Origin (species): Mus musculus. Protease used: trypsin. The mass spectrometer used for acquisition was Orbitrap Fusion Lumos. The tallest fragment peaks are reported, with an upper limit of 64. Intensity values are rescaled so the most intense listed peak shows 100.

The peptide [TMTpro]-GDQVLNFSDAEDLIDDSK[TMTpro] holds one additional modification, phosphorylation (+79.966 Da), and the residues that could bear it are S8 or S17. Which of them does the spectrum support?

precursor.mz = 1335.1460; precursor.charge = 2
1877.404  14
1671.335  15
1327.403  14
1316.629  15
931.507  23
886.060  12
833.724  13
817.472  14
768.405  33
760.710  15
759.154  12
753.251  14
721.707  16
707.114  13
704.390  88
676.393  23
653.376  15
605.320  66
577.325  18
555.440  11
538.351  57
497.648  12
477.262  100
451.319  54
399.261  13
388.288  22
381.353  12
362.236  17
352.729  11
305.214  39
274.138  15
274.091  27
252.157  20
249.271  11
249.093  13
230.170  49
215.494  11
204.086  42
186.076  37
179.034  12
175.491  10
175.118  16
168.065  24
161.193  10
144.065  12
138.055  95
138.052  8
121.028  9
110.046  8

Modified at S8: [TMTpro]-GDQVLNFS[Phospho]DAEDLIDDSK[TMTpro]. Modification at S8 explains y2 at 538.351, y3 at 653.376 and y4 at 768.405; modification at S17 does not.

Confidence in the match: firm
Identified fragments:
* 305.21 = cleaved tag
* 362.24 = b1
* 451.32 = y1
* 477.26 = b2
* 538.35 = y2
* 577.33 = a3
* 605.32 = b3
* 653.38 = y3
* 676.39 = a4
* 704.39 = b4
* 768.41 = y4
* 817.47 = b5
* 931.51 = b6